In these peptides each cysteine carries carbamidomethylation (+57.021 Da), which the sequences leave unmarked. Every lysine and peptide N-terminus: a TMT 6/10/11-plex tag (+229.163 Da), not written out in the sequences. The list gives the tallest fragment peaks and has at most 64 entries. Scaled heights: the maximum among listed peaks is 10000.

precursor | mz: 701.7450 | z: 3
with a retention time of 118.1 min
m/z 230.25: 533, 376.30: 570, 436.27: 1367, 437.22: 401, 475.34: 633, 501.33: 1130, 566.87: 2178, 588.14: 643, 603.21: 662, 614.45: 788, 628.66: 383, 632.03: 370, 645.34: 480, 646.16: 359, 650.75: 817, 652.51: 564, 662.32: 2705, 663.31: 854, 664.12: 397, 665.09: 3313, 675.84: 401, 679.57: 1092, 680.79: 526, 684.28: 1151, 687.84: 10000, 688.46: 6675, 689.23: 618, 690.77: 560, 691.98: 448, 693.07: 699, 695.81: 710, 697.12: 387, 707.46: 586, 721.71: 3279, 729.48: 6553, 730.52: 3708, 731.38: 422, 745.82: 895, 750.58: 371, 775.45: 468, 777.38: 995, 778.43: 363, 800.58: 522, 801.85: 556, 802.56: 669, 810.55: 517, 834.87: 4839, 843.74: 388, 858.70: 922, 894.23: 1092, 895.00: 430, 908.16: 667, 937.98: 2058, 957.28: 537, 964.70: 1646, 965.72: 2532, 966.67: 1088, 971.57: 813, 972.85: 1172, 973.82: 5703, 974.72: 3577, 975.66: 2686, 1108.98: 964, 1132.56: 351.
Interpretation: SALLDLEKLPEFNR (secure, 99%)
Elemental formula: C90[13C]8H161N21[15N]2O27
Monoisotopic mass: 2102.2141 Da
Share of listed intensity explained: 50%
Species: Homo sapiens
Residues whose order the peaks leave open: L6-E7, P10-E11, N13-R14
Marked peaks: {"436.27": "y3", "662.32": "y5", "775.45": "y6", "1132.56": "y7", "566.87": "y7 2+", "687.84": "y9 2+", "745.82": "y10 2+", "858.70": "y12 2+", "894.23": "y13 2+", "501.33": "b3", "614.45": "b4", "729.48": "b5", "971.57": "b7", "665.09": "b8 2+", "721.71": "b9 2+", "834.87": "b11 2+", "908.16": "b12 2+", "645.34": "y5-NH3", "437.22": "y3 isotope", "663.31": "y5 isotope", "730.52": "b5 isotope"}

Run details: Taxon: Homo sapiens. Recorded for this sample: fraction: 18. The enzyme used for digestion was trypsin. Spectra were acquired by CID fragmentation; the instrument was Orbitrap Fusion Lumos. Expect fragment mass errors of up to 0.5 m/z.